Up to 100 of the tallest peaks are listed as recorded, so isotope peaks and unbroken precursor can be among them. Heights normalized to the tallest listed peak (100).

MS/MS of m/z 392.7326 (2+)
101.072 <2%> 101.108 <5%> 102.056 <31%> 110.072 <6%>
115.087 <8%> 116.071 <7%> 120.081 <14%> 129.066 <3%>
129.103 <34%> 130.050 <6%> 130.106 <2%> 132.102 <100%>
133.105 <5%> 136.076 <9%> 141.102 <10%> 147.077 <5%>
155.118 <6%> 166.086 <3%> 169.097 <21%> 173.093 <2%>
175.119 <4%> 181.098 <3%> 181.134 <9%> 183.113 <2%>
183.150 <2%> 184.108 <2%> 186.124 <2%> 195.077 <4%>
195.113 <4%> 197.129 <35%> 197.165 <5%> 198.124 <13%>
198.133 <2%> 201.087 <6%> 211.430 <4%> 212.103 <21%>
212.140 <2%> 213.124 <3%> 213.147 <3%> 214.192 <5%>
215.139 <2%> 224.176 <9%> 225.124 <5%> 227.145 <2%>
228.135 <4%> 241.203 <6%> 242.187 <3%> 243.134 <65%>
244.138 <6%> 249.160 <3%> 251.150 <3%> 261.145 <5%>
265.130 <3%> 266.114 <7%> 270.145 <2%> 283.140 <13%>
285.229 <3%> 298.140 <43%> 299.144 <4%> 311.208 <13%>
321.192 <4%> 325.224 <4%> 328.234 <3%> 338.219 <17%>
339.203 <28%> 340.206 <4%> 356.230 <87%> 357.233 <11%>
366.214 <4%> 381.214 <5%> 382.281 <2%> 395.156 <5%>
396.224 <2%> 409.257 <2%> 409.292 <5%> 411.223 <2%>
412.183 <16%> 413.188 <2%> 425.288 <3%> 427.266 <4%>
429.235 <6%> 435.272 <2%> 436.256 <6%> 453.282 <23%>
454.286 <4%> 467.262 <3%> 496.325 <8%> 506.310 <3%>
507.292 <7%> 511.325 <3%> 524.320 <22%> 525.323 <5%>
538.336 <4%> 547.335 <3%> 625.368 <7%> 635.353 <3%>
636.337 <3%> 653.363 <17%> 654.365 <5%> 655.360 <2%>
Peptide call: KINPAEL
Conf.: high
PTMs: none; Formula: C35H61N9O11; Explained intensity: 69%; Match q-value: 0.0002; Neutral mass: 783.451 Da; Order not shown by the fragments: K1-I2
Ion assignments: {"132.102": "y1", "356.230": "b3", "243.134": "y2-H2O", "298.140": "int(PAE)", "102.056": "immonium E", "339.203": "b3-NH3", "453.282": "b4", "524.320": "b5", "212.103": "int(NP)", "169.097": "int(PA)", "338.219": "b3-H2O", "653.363": "b6", "412.183": "int(NPAE)", "283.140": "int(NPA)", "357.233": "b3 isotope", "141.102": "int(PA-CO)", "224.176": "b2-H2O", "496.325": "a5", "507.292": "b5-NH3", "625.368": "a6", "201.087": "int(AE)", "429.235": "y4", "244.138": "y2-H2O isotope", "436.256": "b4-NH3", "525.323": "b5 isotope", "214.192": "a2", "133.105": "y1 isotope", "101.108": "a1", "654.365": "b6 isotope", "261.145": "y2", "454.286": "b4 isotope", "228.135": "int(IN)", "299.144": "int(PAE) isotope", "340.206": "b3-NH3 isotope", "635.353": "b6-H2O", "328.234": "a3", "242.187": "b2", "636.337": "b6-NH3", "506.310": "b5-H2O", "425.288": "a4", "411.223": "y4-H2O", "227.145": "b4++", "435.272": "b4-H2O", "413.188": "int(NPAE) isotope", "173.093": "int(AE-CO)", "184.108": "int(NP-CO)", "396.224": "int(INPA)"}

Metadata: The biological source of the sample is Macrostomum lignano. Protease: Lys-N. Acquisition: HCD on Q Exactive.